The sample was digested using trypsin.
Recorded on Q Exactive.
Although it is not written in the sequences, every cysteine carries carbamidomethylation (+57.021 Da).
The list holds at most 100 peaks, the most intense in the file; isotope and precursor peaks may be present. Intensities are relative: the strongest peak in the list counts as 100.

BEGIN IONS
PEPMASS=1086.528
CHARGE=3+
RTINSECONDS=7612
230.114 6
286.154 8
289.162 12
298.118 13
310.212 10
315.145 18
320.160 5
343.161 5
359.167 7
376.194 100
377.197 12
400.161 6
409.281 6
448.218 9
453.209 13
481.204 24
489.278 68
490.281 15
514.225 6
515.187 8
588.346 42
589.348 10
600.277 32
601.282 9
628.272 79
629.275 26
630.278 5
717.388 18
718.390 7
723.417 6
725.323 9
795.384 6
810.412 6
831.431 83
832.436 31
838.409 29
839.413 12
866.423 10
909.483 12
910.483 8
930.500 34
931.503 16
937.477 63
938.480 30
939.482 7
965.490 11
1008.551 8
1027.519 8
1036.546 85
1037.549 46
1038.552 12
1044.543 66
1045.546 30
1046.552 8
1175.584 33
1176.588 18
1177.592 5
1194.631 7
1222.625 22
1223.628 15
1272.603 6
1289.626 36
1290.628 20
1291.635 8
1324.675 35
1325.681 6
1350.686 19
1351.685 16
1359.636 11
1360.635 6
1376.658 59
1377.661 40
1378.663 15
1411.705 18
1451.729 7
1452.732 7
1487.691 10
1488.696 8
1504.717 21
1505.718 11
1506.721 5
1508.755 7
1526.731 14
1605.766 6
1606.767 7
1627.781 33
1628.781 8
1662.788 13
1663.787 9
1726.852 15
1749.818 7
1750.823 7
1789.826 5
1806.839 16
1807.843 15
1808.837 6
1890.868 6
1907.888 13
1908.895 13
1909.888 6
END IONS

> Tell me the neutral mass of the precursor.
A neutral mass of 3256.562 Da follows from (m/z − 1.00728) × 3.

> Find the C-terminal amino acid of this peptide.
Arginine, i.e. R.

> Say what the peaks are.
y2 +NR	289.162
y3 +S	376.194
y4 +I	489.278
y5 +V	588.346
y6 +E	717.388
y7 +N	831.431
y8 +V	930.500
y9 +N	1044.543
y10 +M	1175.584
y11 +N	1289.626
y12 +S	1376.658
y13 +Q	1504.717
y14 +T	1605.766
y15 +G	1662.788
y16 +S	1749.818
y17 +G	1806.839
y18 +T	1907.888
b4	481.204
b5 +F	628.272
b6 +P	725.323
b7 +L	838.409
b8 +V	937.477
b9 +V	1036.546
b10 +W	1222.625
b11 +Q	1350.686
b12 +T	1451.729
b13 +G	1508.755
y3-NH3	359.167
y9-NH3	1027.519
y11-NH3	1272.603
y12-NH3	1359.636
y13-NH3	1487.691
y17-NH3	1789.826
y18-NH3	1890.868
a4	453.209
a5	600.277
a7	810.412
a8	909.483
a9	1008.551
a10	1194.631
internal QT	230.114
internal VW	286.154
internal PLV	310.212
internal WQ	315.145
internal VNE	343.161
internal DHF	400.161
internal PLVV	409.281
internal DDHF	515.187
internal PLVVWQ	723.417
y3+i	377.197
y4+i	490.281
y5+i	589.348
a5+i	601.282
b5+i	629.275
b5+2i	630.278
y6+i	718.390
y7+i	832.436
b7+i	839.413
a8+i	910.483
y8+i	931.503
b8+i	938.480
b8+2i	939.482
b9+i	1037.549
b9+2i	1038.552
y9+i	1045.546
y9+2i	1046.552
y10+i	1176.588
y10+2i	1177.592
b10+i	1223.628
y11+i	1290.628
y11+2i	1291.635
b11+i	1351.685
y12-NH3+i	1360.635
y12+i	1377.661
y12+2i	1378.663
b12+i	1452.732
y13-NH3+i	1488.696
y13+i	1505.718
y13+2i	1506.721
y14+i	1606.767
y15+i	1663.787
y16+i	1750.823
y17+i	1807.843
y17+2i	1808.837
y18+i	1908.895
y18+2i	1909.888

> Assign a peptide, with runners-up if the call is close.
LDDHFPLVVWQTGSGTQSNMNVNEVISNR, very high

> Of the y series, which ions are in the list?
y2, y3, y4, y5, y6, y7, y8, y9, y10, y11, y12, y13, y14, y15, y16, y17 and y18.

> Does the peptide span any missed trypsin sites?
No missed cleavages.